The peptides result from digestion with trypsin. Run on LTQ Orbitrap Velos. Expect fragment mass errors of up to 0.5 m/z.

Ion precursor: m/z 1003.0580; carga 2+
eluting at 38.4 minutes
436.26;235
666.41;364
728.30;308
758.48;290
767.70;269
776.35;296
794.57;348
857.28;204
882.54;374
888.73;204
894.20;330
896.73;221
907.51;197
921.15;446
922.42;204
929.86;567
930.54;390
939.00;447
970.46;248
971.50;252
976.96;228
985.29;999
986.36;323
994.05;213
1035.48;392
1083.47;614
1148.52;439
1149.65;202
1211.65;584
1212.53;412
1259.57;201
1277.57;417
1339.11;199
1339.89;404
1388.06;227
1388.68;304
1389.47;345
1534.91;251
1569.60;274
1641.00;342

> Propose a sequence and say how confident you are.
  LQTEKQELLQKTEAFAK - 0.99

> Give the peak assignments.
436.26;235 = y4
666.41;364 = y6
728.30;308 = b6
758.48;290 = y13-H2O++
767.70;269 = y13++
776.35;296 = y7-H2O
794.57;348 = y7
857.28;204 = b7
882.54;374 = y15++
888.73;204 = unassigned
894.20;330 = unassigned
896.73;221 = unassigned
907.51;197 = unassigned
921.15;446 = unassigned
922.42;204 = y8
929.86;567 = b16++
930.54;390 = unassigned
939.00;447 = unassigned
970.46;248 = b8
971.50;252 = unassigned
976.96;228 = unassigned
985.29;999 = unassigned
986.36;323 = unassigned
994.05;213 = parent-H2O++
1035.48;392 = y9
1083.47;614 = b9
1148.52;439 = y10
1149.65;202 = y10 M+1
1211.65;584 = b10
1212.53;412 = b10 M+1
1259.57;201 = y11-H2O
1277.57;417 = y11
1339.11;199 = unassigned
1339.89;404 = b11
1388.06;227 = unassigned
1388.68;304 = unassigned
1389.47;345 = unassigned
1534.91;251 = unassigned
1569.60;274 = b13
1641.00;342 = b14